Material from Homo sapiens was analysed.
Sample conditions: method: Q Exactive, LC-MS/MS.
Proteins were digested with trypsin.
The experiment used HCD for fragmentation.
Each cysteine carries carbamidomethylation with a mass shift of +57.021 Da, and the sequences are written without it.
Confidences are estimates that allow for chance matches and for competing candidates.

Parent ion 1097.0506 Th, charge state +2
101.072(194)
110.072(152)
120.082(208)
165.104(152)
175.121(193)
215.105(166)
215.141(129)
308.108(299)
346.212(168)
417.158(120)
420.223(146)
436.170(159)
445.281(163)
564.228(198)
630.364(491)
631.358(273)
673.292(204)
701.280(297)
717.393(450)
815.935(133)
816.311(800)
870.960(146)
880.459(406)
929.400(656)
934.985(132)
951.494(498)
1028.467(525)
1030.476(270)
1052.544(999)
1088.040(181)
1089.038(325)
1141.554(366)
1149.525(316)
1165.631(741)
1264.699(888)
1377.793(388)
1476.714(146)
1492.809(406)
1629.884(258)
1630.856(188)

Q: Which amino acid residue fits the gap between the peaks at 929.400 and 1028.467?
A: Delta = 99.067; match: valine (V) (residue mass 99.068).

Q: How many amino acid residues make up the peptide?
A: Residue count: 19.

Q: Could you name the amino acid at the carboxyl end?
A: The residue is arginine (R).

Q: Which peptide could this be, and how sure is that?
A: {"FCQQHDIVITAYSPLGTSR": "99%"}

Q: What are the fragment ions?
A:
175.12  y1
420.22  y4
630.36  y6
717.39  y7
880.46  y8
951.49  y9
1052.54  y10
1165.63  y11
1264.70  y12
1377.79  y13
1492.81  y14
1629.88  y15
308.11  b2
436.17  b3
564.23  b4
701.28  b5
816.31  b6
929.40  b7
1028.47  b8
1141.55  b9
1476.71  b12
870.96  y16-NH3++
934.99  y17-NH3++
673.29  a5
1088.04  p-H2O++
215.14  IT internal
417.16  CQQ internal
101.07  imm. Q
110.07  imm. H
120.08  imm. F

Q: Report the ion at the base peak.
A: Ion y10 is the peak at m/z 1052.544: the last 10 residues (TAYSPLGTSR), charge 1+.

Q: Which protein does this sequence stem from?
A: Aldo-keto reductase family 1 member D1 (AKR1D1, P51857), residues 208 to 226.